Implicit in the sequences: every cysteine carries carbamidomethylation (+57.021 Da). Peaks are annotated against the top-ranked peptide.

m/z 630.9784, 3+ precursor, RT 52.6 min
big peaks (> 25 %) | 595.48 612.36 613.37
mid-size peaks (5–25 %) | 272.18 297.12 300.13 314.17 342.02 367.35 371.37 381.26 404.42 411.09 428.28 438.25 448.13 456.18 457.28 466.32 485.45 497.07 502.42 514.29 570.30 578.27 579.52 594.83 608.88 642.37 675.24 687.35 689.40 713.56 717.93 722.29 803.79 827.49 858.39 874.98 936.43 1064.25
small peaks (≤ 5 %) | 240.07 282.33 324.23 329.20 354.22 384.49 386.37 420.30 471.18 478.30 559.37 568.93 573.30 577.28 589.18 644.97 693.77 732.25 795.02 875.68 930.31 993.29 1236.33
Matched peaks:
m/z 448.13: b5
m/z 457.28: y4
m/z 478.30: y10++
m/z 514.29: y5
m/z 608.88: y13++
m/z 642.37: y6
m/z 675.24: b8
m/z 689.40: b16++
m/z 693.77: y15++
m/z 717.93: b17++
m/z 722.29: y16++
m/z 732.25: b9
m/z 803.79: y17++
m/z 827.49: y8
m/z 874.98: y19++
m/z 936.43: b11
Putative IDs:
  AAAAYGGLGGFGAGQQGPGQR, probability 99%
Modified residues: none | Matched intensity: 24% | Bonds covered: 11 of 20 | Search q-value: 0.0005 | Precursor neutral mass: 1889.913 Da | Specificity: one end was not made by the enzyme | Residues whose order the peaks leave open: G7-L8, G10-F11, G12-A13, G14-Q15, P18-R21

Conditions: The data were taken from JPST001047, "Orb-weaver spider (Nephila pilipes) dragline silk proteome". Species: Nephila pilipes. Sample details: material: dragline silk. Cleaved with trypsin. Acquired on LTQ Orbitrap. Expect fragment mass errors of up to 0.5 m/z.